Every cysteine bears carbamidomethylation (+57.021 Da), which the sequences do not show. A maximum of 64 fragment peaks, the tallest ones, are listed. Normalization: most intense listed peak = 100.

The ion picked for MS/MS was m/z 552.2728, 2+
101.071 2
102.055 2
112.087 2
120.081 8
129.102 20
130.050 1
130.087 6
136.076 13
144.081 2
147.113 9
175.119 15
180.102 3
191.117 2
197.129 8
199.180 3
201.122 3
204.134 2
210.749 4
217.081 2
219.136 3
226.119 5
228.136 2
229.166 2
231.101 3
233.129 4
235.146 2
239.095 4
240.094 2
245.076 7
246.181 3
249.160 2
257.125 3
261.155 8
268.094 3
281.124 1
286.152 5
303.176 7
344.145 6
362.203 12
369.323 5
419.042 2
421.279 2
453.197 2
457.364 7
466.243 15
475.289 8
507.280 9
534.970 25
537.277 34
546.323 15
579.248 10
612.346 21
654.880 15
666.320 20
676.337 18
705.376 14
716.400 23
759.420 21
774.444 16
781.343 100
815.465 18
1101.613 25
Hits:
1. (-17.03)-QLGEM(+15.99)ALTGGK, 0.90
Modified residues: cyclisation to pyroglutamate on the N-terminus and oxidation on M5
Formula: C46H78N12O17S
Mass error: -1.6 ppm
Share of listed intensity explained: 18%
Backbone bonds with an ion: 6 of 10
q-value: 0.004
Protein match: Coatomer subunit beta' (CHLRE_02g118500v5, A8JGS8)
Residues: 672-682
Protein's organism: Chlamydomonas reinhardtii
Precursor neutral mass: 1102.531 Da
Residues the ladder does not order: Q1-M5
Fragment assignments: 147.11 (y1), 204.13 (y2), 261.16 (y3), 362.20 (y4), 475.29 (y5), 546.32 (y6), 129.10 (y1-H2O), 130.09 (y1-NH3), 676.34 (y7-NH3), 197.13 (a2), 101.07 (Imm-Q), 102.06 (Imm-E)

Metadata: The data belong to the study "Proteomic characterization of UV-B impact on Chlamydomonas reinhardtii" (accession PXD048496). The analysed material came from Chlamydomonas reinhardtii. The proteins had been digested by trypsin. Source instrument: Q Exactive HF.